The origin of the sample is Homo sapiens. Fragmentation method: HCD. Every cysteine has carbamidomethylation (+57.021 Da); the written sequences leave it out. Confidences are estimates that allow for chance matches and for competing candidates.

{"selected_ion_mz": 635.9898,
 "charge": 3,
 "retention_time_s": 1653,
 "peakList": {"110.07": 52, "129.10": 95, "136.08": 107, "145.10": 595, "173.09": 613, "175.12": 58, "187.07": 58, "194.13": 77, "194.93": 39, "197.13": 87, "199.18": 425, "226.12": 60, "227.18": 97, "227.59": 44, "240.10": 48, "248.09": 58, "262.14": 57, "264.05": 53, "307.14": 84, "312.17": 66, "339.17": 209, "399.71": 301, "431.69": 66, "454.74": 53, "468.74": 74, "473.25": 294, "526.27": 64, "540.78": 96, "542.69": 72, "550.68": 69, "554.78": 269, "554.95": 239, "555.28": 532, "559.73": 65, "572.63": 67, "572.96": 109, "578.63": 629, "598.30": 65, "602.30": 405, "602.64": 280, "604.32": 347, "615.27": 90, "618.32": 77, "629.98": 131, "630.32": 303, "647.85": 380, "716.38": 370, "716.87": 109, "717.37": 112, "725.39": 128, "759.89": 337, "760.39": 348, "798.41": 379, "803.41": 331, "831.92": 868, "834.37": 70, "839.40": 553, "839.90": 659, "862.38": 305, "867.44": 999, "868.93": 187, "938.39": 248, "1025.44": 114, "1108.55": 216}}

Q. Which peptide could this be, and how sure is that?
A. TAAGSSHSRPGVPVEGSPGR
Match probability: 99%
Close rivals: none

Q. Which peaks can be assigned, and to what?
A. 867.44 [y18++], 831.92 [y17++], 578.63 [y18+++], 173.09 [b2], 145.10 [a2], 647.85 [y13++], 798.41 [y8], 716.38 [y14++], 760.39 [y15++ 13C], 759.89 [y15++], 803.41 [y16++], 630.32 [precursor-NH3+++], 399.71 [y8++], 473.25 [y5], 554.78 [b12++], 554.95 [y17+++], 1108.55 [b12], 629.98 [precursor-H2O+++], 717.37 [b15++], 197.13 [int(VP)], 312.17 [y3-NH3], 226.12 [b3-H2O], 175.12 [y1], 187.07 [int(EG)], 110.07 [imm. H]